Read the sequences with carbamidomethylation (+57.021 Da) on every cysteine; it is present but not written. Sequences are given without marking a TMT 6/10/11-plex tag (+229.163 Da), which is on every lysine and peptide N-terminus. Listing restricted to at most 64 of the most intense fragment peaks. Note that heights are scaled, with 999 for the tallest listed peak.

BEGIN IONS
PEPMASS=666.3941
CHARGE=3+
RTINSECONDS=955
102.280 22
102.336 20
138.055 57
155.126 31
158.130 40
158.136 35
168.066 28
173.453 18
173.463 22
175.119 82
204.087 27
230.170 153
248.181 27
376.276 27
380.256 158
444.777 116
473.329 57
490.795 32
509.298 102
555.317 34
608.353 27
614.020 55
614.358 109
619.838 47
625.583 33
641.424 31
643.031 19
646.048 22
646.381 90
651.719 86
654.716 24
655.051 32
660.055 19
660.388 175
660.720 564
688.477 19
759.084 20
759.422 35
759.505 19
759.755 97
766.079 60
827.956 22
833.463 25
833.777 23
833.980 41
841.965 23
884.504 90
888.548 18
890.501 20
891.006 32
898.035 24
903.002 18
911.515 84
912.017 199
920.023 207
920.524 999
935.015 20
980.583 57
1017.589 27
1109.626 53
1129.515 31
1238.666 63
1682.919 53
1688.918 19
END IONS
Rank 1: TKYEEEINKR
Probability: 99%
Mods: only the fixed ones | Molecular formula: C80[13C]12H152N19[15N]3O26 | Calculated mass: 1996.1562 Da | Precursor mass error: +2.1 ppm | Bonds covered: 6 of 9 | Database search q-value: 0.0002 | Measured neutral mass: 1996.160 Da | Order taken from the database: Y3-E4, I7-K9
Labelled peaks:
  175.119 y1
  230.170 intact tag
  380.256 y4²⁺
  444.777 y5²⁺
  490.795 b4²⁺
  509.298 y6²⁺
  555.317 b5²⁺
  619.838 b6²⁺
  660.388 p-H2O³⁺
  660.720 p-NH3³⁺
  688.477 b2
  759.505 y4
  833.980 y9²⁺
  888.548 y5
  980.583 b4
  1017.589 y6
  1109.626 b5
  1238.666 b6

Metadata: The biological material was derived from Homo sapiens. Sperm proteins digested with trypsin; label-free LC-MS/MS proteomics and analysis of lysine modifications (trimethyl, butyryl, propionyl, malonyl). Sample details: material: sperm from semen; clinical group: normal. Cleavage enzyme: trypsin. Setup: Orbitrap Fusion, HCD.